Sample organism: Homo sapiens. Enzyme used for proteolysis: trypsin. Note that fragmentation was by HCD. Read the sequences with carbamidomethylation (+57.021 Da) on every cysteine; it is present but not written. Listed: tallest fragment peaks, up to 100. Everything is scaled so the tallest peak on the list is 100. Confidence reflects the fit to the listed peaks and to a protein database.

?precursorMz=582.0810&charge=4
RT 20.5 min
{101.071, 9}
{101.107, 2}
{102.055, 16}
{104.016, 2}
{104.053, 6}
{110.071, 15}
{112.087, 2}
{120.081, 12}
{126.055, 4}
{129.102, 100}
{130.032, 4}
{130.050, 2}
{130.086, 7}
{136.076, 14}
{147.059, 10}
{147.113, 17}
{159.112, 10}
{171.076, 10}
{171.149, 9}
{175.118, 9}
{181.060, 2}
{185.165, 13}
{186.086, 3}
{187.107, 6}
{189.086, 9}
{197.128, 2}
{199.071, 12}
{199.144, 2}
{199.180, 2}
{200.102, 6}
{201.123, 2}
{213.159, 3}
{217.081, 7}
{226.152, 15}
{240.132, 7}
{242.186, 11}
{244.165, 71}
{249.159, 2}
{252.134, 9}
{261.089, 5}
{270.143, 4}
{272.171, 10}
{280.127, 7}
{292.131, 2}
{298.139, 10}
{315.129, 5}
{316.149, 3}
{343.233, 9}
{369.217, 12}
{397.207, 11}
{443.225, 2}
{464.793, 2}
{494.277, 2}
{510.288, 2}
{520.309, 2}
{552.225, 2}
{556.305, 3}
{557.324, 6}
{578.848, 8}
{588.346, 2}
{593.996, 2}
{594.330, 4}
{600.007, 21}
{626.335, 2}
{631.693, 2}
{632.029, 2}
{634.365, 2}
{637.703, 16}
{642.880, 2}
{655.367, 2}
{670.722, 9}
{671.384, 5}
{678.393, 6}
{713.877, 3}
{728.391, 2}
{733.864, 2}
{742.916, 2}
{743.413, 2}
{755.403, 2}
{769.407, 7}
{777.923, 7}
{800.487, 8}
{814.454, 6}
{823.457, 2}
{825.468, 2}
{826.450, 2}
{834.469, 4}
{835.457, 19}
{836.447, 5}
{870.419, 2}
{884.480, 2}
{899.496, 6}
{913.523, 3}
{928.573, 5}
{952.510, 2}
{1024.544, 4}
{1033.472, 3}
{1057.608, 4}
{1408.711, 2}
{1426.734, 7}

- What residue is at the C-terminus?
  K, lysine.

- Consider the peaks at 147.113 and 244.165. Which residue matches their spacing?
  Observed 97.052, residue mass 97.053, matched to proline (P).

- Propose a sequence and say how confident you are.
  ESVVLKGQEAQVEKSELKVPK, probability 99%

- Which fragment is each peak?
  m/z 147.113: y1
m/z 244.165: y2
m/z 343.233: y3
m/z 800.487: y7
m/z 928.573: y8
m/z 464.793: y8++
m/z 578.848: y10++
m/z 642.880: y11++
m/z 678.393: y12++
m/z 742.916: y13++
m/z 835.457: y15++
m/z 899.496: y16++
m/z 600.007: y16+++
m/z 637.703: y17+++
m/z 670.722: y18+++
m/z 217.081: b2
m/z 316.149: b3
m/z 129.102: y1-H2O
m/z 130.086: y1-NH3
m/z 226.152: y2-H2O
m/z 520.309: y9-H2O++
m/z 634.365: y11-NH3++
m/z 826.450: y15-H2O++
m/z 199.071: b2-H2O
m/z 298.139: b3-H2O
m/z 397.207: b4-H2O
m/z 510.288: b5-H2O
m/z 823.457: b8-H2O
m/z 952.510: b9-H2O
m/z 626.335: b12-NH3++
m/z 102.055: a1
m/z 189.086: a2
m/z 159.112: internal SV-CO
m/z 171.149: internal VV-CO
m/z 185.165: internal VL-CO
m/z 186.086: internal GQ
m/z 187.107: internal SV
m/z 197.128: internal VP
m/z 199.144: internal VV
m/z 200.102: internal AQ
m/z 213.159: internal VL
m/z 242.186: internal LK
m/z 315.129: internal GQE
m/z 443.225: internal KGQE
m/z 101.071: Q immonium
m/z 101.107: K immonium
m/z 743.413: y13++ iso1